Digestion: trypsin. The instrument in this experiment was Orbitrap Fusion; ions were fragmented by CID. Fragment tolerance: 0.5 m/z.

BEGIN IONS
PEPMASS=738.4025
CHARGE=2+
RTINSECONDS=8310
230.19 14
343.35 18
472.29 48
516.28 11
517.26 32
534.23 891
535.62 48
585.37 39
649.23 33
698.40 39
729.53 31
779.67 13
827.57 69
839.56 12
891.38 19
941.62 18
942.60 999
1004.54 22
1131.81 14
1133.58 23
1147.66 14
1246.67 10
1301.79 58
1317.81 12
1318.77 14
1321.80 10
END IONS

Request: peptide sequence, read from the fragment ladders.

The precursor at m/z 738.4025, charge 2+, has a neutral mass of 1474.790 Da.

y ladder from the C-terminus, baseline water + proton = 19.018:
y 534.23: +515.21 = a stretch that the mass alone does not identify
y 649.23: +115.00 = D
y 1004.54: +355.31 = a stretch that the mass alone does not identify
y 1133.58: +129.04 = E
Whole peptide (MH+) minus the last y ion: 342.22 = L/I with the terminal +229.16

The b ladder begins at 1.007 (a proton) and is read from the N-terminus:
b2 472.29: +471.28 = a gap consistent with E + L/I, or N + Q, after taking off the terminal +229.16
b3 585.37: +113.08 = L/I
b4 698.40: +113.03 = L/I
b5 827.57: +129.17 = E
b6 942.60: +115.03 = D
b 1301.79: +359.19 = a stretch that the mass alone does not identify
Step from the last b ion to MH+ less water: 156.00 = R

That gives (+229.16)-LELLED[359.19 Da]R; these steps do not settle the rest. Read L as L or I.

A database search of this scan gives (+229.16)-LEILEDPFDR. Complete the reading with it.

The gap of 359.19 is PFD, calculated 359.148.
The peptide's calculated mass is 1474.787 Da.

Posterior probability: 99%
Matched peaks: 942.60 b6 | 534.23 y4 | 827.57 b5 | 1301.79 b9 | 472.29 b2 | 585.37 b3 | 698.40 b4 | 649.23 y5 | 517.26 y4-NH3 | 729.53 precursor-H2O²⁺ | 1133.58 y9 | 1004.54 y8